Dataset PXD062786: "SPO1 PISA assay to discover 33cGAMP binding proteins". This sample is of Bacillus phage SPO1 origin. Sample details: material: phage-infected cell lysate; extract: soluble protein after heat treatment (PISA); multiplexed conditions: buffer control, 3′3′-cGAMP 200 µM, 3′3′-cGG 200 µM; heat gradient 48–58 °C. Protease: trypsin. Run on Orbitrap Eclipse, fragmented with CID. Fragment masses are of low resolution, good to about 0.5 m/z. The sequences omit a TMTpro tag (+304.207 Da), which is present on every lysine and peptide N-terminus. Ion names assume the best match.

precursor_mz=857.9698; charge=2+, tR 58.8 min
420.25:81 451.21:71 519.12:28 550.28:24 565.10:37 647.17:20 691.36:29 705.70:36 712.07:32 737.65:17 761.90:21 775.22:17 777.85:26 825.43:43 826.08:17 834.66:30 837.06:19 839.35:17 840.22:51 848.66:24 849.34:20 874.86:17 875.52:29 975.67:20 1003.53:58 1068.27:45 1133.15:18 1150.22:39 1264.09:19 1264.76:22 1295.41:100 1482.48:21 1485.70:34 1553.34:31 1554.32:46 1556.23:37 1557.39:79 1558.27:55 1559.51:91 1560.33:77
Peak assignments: y1 (451.21), y2 (565.10), y3 (712.07), y4 (840.22), y6 (1068.27), y8 (1295.41), b2 (519.12), b3 (647.17), b7 (1150.22), b7-NH3 (1133.15), parent-H2O++ (848.66)
Assignment: DVQNNQFNK
Confidence in the match: very high, 99%
Monoisotopic mass: 1713.9295 Da; Share of listed intensity explained: 31%; Backbone bonds with an ion: 7 of 8; Neutral mass: 1713.925 Da; Cleavage: one end was not made by the enzyme; Order not fixed by the main ion series: none